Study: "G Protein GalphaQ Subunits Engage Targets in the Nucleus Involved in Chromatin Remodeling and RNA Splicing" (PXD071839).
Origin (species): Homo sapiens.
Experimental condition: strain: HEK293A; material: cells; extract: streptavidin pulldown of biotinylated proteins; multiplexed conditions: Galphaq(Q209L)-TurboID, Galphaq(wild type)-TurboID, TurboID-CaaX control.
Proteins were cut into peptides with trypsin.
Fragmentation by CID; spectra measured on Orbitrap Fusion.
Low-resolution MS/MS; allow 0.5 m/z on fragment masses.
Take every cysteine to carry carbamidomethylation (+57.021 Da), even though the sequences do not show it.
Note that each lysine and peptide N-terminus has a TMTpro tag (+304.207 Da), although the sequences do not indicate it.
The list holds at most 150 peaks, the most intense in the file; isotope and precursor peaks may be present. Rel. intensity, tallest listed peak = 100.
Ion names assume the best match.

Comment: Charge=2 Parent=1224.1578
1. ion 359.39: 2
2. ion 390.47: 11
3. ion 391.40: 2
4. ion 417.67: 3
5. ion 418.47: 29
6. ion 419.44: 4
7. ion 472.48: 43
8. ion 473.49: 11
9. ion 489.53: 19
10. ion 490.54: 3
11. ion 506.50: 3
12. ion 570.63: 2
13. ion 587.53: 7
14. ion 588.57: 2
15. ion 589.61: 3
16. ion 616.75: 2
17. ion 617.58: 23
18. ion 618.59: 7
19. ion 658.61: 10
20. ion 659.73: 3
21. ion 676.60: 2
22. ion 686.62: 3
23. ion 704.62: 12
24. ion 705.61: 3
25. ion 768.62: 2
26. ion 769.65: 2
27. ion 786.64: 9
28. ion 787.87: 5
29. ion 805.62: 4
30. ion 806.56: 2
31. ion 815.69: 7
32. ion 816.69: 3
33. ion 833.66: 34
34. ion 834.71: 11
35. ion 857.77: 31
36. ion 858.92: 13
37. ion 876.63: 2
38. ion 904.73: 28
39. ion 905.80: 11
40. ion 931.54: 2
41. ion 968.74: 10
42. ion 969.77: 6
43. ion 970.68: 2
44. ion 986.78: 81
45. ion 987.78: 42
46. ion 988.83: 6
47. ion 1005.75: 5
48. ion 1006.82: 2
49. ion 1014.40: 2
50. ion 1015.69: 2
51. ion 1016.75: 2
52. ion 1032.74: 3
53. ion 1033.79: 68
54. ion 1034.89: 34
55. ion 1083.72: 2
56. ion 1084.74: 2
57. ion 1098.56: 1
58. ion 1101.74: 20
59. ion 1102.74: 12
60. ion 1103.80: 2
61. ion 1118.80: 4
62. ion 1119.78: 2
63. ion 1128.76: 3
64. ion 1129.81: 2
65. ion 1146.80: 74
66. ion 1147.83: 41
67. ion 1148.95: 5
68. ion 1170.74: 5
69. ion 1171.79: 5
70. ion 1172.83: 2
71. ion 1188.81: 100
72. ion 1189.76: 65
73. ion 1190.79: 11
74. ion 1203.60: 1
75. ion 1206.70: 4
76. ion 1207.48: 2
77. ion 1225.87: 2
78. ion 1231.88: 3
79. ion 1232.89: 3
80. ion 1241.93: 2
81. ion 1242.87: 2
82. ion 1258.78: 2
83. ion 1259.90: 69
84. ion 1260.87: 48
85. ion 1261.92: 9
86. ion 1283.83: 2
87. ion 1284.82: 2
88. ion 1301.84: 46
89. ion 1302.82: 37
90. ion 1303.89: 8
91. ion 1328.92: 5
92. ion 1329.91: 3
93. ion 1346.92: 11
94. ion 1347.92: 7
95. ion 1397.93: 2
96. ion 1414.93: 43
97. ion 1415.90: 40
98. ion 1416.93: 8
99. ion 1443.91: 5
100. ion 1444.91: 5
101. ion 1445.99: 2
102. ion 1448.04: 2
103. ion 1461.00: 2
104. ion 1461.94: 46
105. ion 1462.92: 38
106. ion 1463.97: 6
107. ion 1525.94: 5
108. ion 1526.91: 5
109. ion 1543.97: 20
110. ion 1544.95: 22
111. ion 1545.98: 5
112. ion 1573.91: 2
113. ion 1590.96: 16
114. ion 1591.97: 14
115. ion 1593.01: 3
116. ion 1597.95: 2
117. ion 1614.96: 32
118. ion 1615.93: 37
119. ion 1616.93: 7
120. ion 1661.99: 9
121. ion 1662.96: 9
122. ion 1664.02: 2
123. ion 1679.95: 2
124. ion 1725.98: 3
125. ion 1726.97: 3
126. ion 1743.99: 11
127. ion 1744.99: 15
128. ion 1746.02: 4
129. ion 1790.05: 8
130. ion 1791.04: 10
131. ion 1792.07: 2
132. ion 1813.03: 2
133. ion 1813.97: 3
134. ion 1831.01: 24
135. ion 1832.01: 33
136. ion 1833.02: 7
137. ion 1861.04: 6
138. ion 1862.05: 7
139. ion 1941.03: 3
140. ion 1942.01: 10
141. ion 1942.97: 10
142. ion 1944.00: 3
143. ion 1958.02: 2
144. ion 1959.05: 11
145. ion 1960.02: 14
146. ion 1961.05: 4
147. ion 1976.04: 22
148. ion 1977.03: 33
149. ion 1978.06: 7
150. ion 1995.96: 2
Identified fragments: 359.39 -> y3 +ALR | 472.48 -> y4 +L | 587.53 -> y5 +D | 658.61 -> y6 +A | 786.64 -> y7 +Q | 857.77 -> y8 +A | 986.78 -> y9 +E | 1101.74 -> y10 +D | 1188.81 -> y11 +S | 1301.84 -> y12 +I | 1414.93 -> y13 +L | 1543.97 -> y14 +E | 1614.96 -> y15 +A | 1743.99 -> y16 +E | 1831.01 -> y17 +S | 1959.05 -> y18 +Q | 418.47 -> b1 +I | 489.53 -> b2 +A | 617.58 -> b3 +Q | 704.62 -> b4 +S | 833.66 -> b5 +E | 904.73 -> b6 +A | 1033.79 -> b7 +E | 1146.80 -> b8 +L | 1259.90 -> b9 +I | 1346.92 -> b10 +S | 1461.94 -> b11 +D | 1590.96 -> b12 +E | 1661.99 -> b13 +A | 1790.05 -> b14 +Q | 1861.04 -> b15 +A | 1976.04 -> b16 +D | 768.62 -> y7-H2O | 769.65 -> y7-NH3 | 968.74 -> y9-H2O | 1083.72 -> y10-H2O | 1084.74 -> y10-NH3 | 1170.74 -> y11-H2O | 1283.83 -> y12-H2O | 1525.94 -> y14-H2O | 1526.91 -> y14-NH3 | 1725.98 -> y16-H2O | 1813.03 -> y17-H2O | 1813.97 -> y17-NH3 | 1941.03 -> y18-H2O | 686.62 -> b4-H2O | 815.69 -> b5-H2O | 1128.76 -> b8-H2O | 1241.93 -> b9-H2O | 1328.92 -> b10-H2O | 1443.91 -> b11-H2O | 1444.91 -> b11-NH3 | 1573.91 -> b12-NH3 | 390.47 -> a1 | 589.61 -> a3 | 805.62 -> a5 | 1005.75 -> a7 | 1118.80 -> a8 | 1231.88 -> a9 | 419.44 -> b1 isotope | 473.49 -> y4 isotope | 490.54 -> b2 isotope | 588.57 -> y5 isotope | 618.59 -> b3 isotope | 659.73 -> y6 isotope | 705.61 -> b4 isotope | 834.71 -> b5 isotope | 858.92 -> y8 isotope | 905.80 -> b6 isotope | 969.77 -> y9-H2O isotope | 987.78 -> y9 isotope | 1034.89 -> b7 isotope | 1102.74 -> y10 isotope | 1147.83 -> b8 isotope | 1189.76 -> y11 isotope | 1260.87 -> b9 isotope | 1302.82 -> y12 isotope | 1347.92 -> b10 isotope | 1415.90 -> y13 isotope | 1445.99 -> b11-NH3 isotope | 1462.92 -> b11 isotope | 1544.95 -> y14 isotope | 1591.97 -> b12 isotope | 1615.93 -> y15 isotope | 1662.96 -> b13 isotope | 1791.04 -> b14 isotope | 1832.01 -> y17 isotope | 1862.05 -> b15 isotope | 1960.02 -> y18 isotope | 1977.03 -> b16 isotope
Likeliest peptide: IAQSEAELISDEAQADLALR
Conf.: very high
Alternatives: none in contention
Chemical formula: C98[13C]7H176N26[15N]2O38
Mass error: +5.5 ppm
Backbone bonds with an ion: 17 of 19
Source protein: Unconventional myosin-VI (MYO6, Q9UM54)
Protein positions: 1016-1035
Taxon: Homo sapiens
Neutral mass: 2446.301 Da